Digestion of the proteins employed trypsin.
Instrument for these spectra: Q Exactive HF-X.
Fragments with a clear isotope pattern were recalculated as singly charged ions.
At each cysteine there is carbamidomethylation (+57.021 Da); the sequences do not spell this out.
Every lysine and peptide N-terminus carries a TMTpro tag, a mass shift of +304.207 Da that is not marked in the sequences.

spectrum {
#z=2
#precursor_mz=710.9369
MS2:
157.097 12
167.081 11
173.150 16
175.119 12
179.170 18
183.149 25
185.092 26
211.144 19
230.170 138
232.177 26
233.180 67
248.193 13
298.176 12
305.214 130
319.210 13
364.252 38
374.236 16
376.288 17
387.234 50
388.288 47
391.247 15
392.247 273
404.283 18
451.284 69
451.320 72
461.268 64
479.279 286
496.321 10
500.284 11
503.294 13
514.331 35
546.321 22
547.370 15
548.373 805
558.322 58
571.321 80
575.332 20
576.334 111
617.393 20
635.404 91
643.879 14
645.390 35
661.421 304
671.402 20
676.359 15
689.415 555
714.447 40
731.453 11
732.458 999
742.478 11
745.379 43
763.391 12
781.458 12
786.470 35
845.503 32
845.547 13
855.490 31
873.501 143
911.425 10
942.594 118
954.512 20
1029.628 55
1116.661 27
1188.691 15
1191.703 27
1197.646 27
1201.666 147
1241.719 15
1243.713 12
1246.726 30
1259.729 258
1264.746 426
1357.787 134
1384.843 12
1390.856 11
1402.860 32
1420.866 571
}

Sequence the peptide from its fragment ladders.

The precursor, m/z 710.9369 with charge state 2+, has neutral mass 1419.859 Da.

y series, C-terminal end first, starting from the mass of water plus a proton (19.018):
y1 451.320: +432.302 = K(+304.21)
y2 548.373: +97.053 = P
y3 635.404: +87.031 = S
y4 732.458: +97.054 = P
y5 845.547: +113.089 = L/I
y6 942.594: +97.047 = P
y7 1029.628: +87.034 = S
Mass difference, last y ion to MH+: 391.24 = S with the terminal +304.21

b series, N-terminal end first, starting from the mass of a proton (1.007):
b1 392.247: +391.240 = S with the terminal +304.21
b2 479.279: +87.032 = S
b3 576.334: +97.055 = P
b4 689.415: +113.081 = L/I
b5 786.470: +97.055 = P
b6 873.501: +87.031 = S
The gap from the last b ion to the whole peptide (MH+, less water) is 529.35, which corresponds to a gap that could be K(+304.21) + P

SSPIPSPK matches; calculated mass 1419.858 Da. Caveat: nothing in these steps tells L from I.

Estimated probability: 99%
Peak annotations:
m/z 732.458: y4
m/z 548.373: y2
m/z 1420.866: prec
m/z 689.415: b4
m/z 661.421: a4
m/z 479.279: b2
m/z 392.247: b1
m/z 873.501: b6
m/z 305.214: tag ion
m/z 942.594: y6
m/z 576.334: b3
m/z 635.404: y3
m/z 451.320: y1
m/z 451.284: a2
m/z 461.268: b2-H2O
m/z 558.322: b3-H2O
m/z 1029.628: y7
m/z 714.447: y4-H2O
m/z 364.252: a1
m/z 786.470: b5
m/z 845.503: a6
m/z 855.490: b6-H2O
m/z 185.092: int SP
m/z 183.149: int PI-CO
m/z 671.402: b4-H2O
m/z 617.393: y3-H2O
m/z 211.144: int PI
m/z 845.547: y5
m/z 298.176: int SPI
m/z 157.097: int SP-CO
m/z 167.081: int SP-H2O